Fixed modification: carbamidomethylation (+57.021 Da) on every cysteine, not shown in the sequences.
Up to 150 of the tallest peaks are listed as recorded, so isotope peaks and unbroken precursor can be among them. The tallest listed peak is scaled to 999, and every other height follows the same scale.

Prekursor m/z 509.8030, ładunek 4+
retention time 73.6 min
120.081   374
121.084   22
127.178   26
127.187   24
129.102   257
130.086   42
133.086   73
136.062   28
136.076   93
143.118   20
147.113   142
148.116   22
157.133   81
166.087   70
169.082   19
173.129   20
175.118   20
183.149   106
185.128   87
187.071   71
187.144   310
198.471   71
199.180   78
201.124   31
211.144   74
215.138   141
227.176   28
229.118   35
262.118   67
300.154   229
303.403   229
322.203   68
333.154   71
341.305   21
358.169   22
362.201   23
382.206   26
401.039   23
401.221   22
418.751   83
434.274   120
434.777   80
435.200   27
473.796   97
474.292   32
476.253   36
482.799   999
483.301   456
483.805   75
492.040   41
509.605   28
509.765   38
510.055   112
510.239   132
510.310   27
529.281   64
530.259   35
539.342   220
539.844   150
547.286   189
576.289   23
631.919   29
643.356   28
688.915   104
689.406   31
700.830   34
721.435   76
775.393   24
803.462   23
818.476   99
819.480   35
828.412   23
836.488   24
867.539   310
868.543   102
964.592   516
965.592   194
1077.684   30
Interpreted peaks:
120.081,imm(F)
121.084,imm(F) M+1
129.102,y1-H2O
130.086,y1-NH3
147.113,y1
148.116,y1 M+1
157.133,internal AL-CO
183.149,internal LP-CO
185.128,internal AL
187.071,internal DA
187.144,a2
199.180,internal IL-CO
201.124,internal LD-CO
211.144,internal LP
215.138,b2
227.176,internal IL
229.118,internal LD
262.118,internal FN
300.154,internal ALD
322.203,y8 3+
333.154,internal FNA
434.274,y7 2+
434.777,y7 2+ M+1
473.796,y8-H2O 2+
474.292,y8-NH3 2+
476.253,b4
482.799,y8 2+
483.301,y8 2+ M+1
483.805,y8 2+ M+2
529.281,b5-H2O
530.259,b5-NH3
539.342,y9 2+
539.844,y9 2+ M+1
547.286,b5
688.915,y12 2+
721.435,internal PERPIK
775.393,b7
867.539,y7
868.543,y7 M+1
964.592,y8
965.592,y8 M+1
1077.684,y9
Peptide matches:
- TLFNALDAILPPERPIKK, probability 99%
Neutral mass: 2035.183 Da
Order not shown by the fragments: T1-L2, F3-N4, A8-I9, P12-K17

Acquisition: Protein digestion was performed with trypsin. Fragmentation by HCD.